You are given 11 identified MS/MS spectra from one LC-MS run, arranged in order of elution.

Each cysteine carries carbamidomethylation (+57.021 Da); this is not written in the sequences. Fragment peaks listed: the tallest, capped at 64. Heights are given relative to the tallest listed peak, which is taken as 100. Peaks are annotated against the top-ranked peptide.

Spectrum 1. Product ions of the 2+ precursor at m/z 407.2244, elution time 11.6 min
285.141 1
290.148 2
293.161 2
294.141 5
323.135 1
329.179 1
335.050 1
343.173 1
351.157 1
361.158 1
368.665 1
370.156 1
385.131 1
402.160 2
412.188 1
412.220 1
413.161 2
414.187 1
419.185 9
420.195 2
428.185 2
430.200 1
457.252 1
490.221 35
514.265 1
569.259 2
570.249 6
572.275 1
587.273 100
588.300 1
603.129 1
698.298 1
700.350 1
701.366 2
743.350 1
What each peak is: y5^2 (294.141) | y3-NH3 (402.160) | internal PAED (413.161) | y3 (419.185) | y4 (490.221) | y5-H2O (569.259) | y5-NH3 (570.249) | y5 (587.273) | y6 (700.350)
Assignment: ILPAEDR (99%)
Precursor error: -6.1 ppm | Matched intensity: 83% | Backbone bonds with an ion: 4 of 6

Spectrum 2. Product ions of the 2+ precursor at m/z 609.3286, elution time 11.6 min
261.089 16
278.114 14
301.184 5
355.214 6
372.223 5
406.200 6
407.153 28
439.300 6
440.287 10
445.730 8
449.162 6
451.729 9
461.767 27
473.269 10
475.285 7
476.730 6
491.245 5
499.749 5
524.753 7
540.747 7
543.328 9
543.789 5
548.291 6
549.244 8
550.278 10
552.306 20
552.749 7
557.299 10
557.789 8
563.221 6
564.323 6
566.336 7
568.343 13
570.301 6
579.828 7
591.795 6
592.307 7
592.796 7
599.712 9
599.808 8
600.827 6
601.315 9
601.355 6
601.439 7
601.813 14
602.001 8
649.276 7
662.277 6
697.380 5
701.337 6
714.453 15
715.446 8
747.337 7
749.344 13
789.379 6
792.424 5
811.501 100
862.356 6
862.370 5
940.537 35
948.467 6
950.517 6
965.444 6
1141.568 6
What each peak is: b2-NH3 (261.089) | b2 (278.114) | y5^2 (301.184) | y3 (372.223) | b3 (407.153) | internal PLKT (440.287) | y8-H2O^2 (461.767) | y4 (473.269) | y9-NH3^2 (543.789) | y9^2 (552.306) | internal PLKTQ (568.343) | prec-NH3^2 (600.827) | y6 (714.453) | y7 (811.501) | y8 (940.537)
Assignment: NYEPLKTQPK (99%)
Precursor error: -2.1 ppm | Matched intensity: 47% | Backbone bonds with an ion: 7 of 9

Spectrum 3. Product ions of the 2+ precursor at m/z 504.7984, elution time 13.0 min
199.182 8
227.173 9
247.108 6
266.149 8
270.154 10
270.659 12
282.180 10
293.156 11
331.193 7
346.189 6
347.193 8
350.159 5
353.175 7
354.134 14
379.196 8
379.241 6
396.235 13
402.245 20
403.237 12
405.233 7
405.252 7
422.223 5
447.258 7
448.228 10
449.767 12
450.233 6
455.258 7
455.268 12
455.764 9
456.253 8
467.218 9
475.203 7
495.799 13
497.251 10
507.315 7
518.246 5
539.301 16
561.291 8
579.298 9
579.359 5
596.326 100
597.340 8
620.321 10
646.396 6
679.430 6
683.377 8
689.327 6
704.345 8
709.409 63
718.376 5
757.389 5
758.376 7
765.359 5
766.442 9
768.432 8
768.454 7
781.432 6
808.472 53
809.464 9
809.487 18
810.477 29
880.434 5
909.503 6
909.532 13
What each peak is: y4^2 (270.154) | b3-H2O (282.180) | y7-NH3^2 (396.235) | y3 (402.245) | y8^2 (455.268) | prec-H2O^2 (495.799) | y4 (539.301) | y5-NH3 (579.298) | y5 (596.326) | y6 (709.409) | y7 (808.472) | y8 (909.532)
Assignment: VTVLGHVQR (99%)
Precursor error: -5.3 ppm | Matched intensity: 44% | Backbone bonds with an ion: 6 of 8

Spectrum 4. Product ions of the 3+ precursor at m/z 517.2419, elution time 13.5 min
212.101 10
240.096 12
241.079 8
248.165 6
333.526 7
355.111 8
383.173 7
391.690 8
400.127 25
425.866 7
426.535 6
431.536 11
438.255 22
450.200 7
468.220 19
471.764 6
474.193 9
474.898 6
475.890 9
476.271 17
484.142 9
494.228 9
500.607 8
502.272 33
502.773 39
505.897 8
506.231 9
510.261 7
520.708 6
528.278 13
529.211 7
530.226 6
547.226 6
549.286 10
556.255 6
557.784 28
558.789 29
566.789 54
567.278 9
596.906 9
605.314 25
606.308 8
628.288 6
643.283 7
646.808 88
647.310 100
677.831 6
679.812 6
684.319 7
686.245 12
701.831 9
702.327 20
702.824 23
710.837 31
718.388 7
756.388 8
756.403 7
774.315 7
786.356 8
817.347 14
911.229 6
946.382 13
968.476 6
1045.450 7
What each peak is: b2-H2O (240.096) | b2-NH3 (241.079) | y2 (248.165) | b3-H2O (400.127) | y4 (476.271) | y8^2 (502.272) | y8^2 iso1 (502.773) | internal EERI (528.278) | b8-NH3^2 (529.211) | y9-H2O^2 (557.784) | y9^2 (566.789) | y5 (605.314) | b10-NH3^2 (643.283) | y10^2 (646.808) | y10^2 iso1 (647.310) | y11-H2O^2 (701.831) | y11-NH3^2 (702.327) | y11-NH3^2 iso1 (702.824) | y11^2 (710.837) | y6 (718.388)
Assignment: EQCEERIEEVTK (99%)
Precursor error: -3.3 ppm | Matched intensity: 58% | Backbone bonds with an ion: 8 of 11

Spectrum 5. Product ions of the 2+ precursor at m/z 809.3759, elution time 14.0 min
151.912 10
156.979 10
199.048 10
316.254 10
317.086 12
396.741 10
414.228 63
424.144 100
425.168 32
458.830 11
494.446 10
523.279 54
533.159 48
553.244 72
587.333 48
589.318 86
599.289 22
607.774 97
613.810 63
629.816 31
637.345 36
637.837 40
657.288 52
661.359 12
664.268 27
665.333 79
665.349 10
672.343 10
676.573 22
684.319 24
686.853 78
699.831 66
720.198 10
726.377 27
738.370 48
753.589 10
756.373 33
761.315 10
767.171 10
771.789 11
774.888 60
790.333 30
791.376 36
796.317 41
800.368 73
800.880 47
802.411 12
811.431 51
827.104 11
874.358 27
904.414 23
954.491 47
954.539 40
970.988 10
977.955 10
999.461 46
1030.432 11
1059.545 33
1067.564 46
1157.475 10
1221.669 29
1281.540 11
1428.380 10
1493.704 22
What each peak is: b3-H2O (317.086) | b5-H2O (533.159) | y5 (589.318) | b6 (664.268) | y6 (726.377) | prec-H2O^2 (800.368) | b8-H2O (874.358) | y8 (954.491) | y9 (1067.564) | b10 (1157.475)
Assignment: CSSSELIDHQSNLK (90%)
Precursor error: -5.7 ppm | Matched intensity: 19% | Backbone bonds with an ion: 5 of 13

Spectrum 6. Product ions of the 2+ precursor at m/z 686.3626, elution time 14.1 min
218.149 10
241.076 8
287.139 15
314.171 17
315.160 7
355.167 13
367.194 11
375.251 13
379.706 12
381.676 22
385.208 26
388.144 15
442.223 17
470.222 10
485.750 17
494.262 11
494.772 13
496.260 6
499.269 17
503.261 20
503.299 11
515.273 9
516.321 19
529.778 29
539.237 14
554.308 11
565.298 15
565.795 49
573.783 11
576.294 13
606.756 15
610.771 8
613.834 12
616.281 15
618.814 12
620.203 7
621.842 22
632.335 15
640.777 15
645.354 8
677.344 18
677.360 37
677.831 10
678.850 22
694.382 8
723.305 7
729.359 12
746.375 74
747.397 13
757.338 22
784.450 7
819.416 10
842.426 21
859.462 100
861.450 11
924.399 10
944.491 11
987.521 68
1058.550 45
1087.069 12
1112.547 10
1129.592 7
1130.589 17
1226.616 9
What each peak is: b3 (314.171) | b4-H2O (367.194) | b4 (385.208) | y8-NH3^2 (485.750) | y8^2 (494.262) | y9^2 (529.778) | y10^2 (565.298) | y11^2 (621.842) | y5 (632.335) | prec-H2O^2 (677.360) | y6-NH3 (729.359) | y6 (746.375) | y7-NH3 (842.426) | y7 (859.462) | y8 (987.521) | y9 (1058.550) | y10 (1129.592)
Assignment: ELAAQLNEEAKR (99%)
Precursor error: -3.5 ppm | Matched intensity: 46% | Backbone bonds with an ion: 7 of 11

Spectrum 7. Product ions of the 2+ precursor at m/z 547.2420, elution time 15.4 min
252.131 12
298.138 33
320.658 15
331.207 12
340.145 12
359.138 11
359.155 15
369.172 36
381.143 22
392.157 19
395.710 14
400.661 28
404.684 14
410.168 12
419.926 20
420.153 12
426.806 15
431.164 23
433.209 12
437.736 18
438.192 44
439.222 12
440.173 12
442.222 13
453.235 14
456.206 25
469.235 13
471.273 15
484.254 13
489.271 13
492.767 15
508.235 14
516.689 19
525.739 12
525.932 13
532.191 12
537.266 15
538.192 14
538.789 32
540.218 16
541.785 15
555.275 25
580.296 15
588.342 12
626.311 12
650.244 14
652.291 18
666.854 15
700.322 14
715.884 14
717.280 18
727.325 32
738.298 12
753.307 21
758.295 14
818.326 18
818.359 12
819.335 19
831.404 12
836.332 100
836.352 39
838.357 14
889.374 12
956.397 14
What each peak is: y3 (381.143) | b6-H2O (537.266) | b6 (555.275) | b7 (626.311) | y6-H2O (650.244) | y8-H2O (818.326) | y8-H2O iso1 (819.335) | y8 (836.352) | b10-H2O (956.397)
Assignment: GSLPAEASCTT (90%)
Precursor error: -5.7 ppm | Matched intensity: 15% | Backbone bonds with an ion: 4 of 10

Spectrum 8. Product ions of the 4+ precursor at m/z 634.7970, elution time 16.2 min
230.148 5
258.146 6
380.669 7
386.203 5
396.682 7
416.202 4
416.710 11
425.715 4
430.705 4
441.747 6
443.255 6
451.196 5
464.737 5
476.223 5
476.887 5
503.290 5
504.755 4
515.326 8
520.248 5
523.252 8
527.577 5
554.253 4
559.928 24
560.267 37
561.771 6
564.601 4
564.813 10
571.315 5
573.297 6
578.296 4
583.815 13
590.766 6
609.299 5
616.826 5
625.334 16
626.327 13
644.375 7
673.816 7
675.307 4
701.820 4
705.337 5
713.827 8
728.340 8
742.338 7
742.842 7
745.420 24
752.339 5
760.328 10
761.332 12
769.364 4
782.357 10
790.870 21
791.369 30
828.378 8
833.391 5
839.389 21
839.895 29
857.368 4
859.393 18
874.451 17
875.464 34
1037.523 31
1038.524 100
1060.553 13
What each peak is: y2-H2O (258.146) | b6^2 (380.669) | internal EQK (386.203) | y12^3 (476.223) | y14^3 (527.577) | y15^3 (559.928) | y15^3 iso1 (560.267) | y12^2 (713.827) | y13^2 (742.338) | y13^2 iso1 (742.842) | b6 (760.328) | y14-NH3^2 (782.357) | y14^2 (790.870) | y14^2 iso1 (791.369) | y7 (828.378) | y15^2 (839.389) | y15^2 iso1 (839.895) | b7 (859.393)
Assignment: MEQKENVPPGPEVCITHQEGEK (90%)
Precursor error: -5.7 ppm | Matched intensity: 35% | Backbone bonds with an ion: 6 of 21
Likely co-fragmented peptide: TKYETELNLR [z=2] - b2 (230.148) | y4 (515.326) | b6 (752.339) | y7 (874.451) | y8 (1037.523)

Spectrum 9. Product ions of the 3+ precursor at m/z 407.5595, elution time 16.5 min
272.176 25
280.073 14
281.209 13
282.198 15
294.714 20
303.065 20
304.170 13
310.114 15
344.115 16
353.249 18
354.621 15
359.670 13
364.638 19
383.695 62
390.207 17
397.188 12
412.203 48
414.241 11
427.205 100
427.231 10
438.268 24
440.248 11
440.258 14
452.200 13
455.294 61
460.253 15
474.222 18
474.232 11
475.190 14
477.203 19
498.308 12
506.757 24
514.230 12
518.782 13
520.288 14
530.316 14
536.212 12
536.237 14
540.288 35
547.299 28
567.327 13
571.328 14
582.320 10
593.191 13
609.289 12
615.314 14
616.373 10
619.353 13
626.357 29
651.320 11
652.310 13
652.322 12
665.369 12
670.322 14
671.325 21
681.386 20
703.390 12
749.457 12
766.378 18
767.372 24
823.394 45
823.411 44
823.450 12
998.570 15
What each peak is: y6^2 (383.695) | y7^2 (412.203) | y3 (427.205) | b5-NH3 (438.268) | b5 (455.294) | y4 (540.288) | y5-H2O (651.320) | y5-NH3 (652.310) | b7 (681.386) | y6 (766.378) | y7 (823.411)
Assignment: KGLVGPELHDR (90%)
Precursor error: -8.7 ppm | Matched intensity: 34% | Backbone bonds with an ion: 4 of 10

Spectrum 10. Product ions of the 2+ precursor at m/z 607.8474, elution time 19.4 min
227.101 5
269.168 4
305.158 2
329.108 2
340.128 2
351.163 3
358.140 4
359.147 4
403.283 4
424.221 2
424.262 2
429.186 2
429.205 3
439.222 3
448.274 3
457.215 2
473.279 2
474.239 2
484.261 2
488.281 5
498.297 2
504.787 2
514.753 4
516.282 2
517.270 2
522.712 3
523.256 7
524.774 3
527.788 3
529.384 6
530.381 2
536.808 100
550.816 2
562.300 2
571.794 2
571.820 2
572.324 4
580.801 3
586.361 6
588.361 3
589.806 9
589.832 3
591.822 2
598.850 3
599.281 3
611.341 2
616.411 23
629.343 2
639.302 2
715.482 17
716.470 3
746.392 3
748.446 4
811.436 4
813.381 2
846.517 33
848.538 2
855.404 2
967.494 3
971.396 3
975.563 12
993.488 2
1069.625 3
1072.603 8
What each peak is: internal PE (227.101) | internal PEM-H2O (340.128) | b4-H2O (351.163) | internal PEM (358.140) | y8^2 (488.281) | y4 (529.384) | y9^2 (536.808) | y10^2 (572.324) | prec-H2O^2 (598.850) | b6 (599.281) | y5 (616.411) | y6 (715.482) | y7 (846.517) | y8 (975.563) | y9 (1072.603)
Assignment: AAPEMVSLLKR (99%)
Precursor error: -4.1 ppm | Matched intensity: 61% | Backbone bonds with an ion: 7 of 10

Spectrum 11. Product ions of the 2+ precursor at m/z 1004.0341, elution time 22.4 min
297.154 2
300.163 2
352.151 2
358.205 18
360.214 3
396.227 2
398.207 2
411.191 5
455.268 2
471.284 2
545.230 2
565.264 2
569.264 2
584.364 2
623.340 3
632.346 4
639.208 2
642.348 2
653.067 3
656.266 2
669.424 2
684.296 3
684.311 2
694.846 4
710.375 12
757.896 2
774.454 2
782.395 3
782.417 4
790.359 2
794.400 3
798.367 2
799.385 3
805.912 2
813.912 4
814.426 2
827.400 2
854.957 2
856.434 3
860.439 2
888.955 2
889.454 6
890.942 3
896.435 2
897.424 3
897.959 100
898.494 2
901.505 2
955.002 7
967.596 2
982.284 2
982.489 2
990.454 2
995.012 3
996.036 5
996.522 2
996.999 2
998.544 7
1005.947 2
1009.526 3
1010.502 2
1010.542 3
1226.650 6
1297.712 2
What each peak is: internal PAQ (297.154) | y3 (358.205) | internal PAQN (411.191) | y4 (471.284) | internal PAQNSA (569.264) | y5 (584.364) | b6 (623.340) | b7 (710.375) | y15^2 (813.912) | y17-H2O^2 (888.955) | y17-NH3^2 (889.454) | b9 (896.435) | y17^2 (897.959) | y8 (901.505) | prec-H2O^2 (995.012) | y9 (998.544) | b10 (1009.526) | y11 (1226.650) | y12 (1297.712)
Assignment: VIPAQNSADLPESTLLPNK (99%)
Precursor error: -7.4 ppm | Matched intensity: 62% | Backbone bonds with an ion: 11 of 18

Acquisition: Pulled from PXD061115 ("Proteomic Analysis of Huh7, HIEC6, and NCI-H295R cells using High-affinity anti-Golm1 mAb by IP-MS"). The sample was obtained from Homo sapiens. Conditions of this sample: strain: HIEC-6; treatment: anti-Golm1 (GP73) antibody pull-down; extract: immunoprecipitation. The proteins were cleaved with trypsin. Instrument | Bruker Daltonics timsTOF series.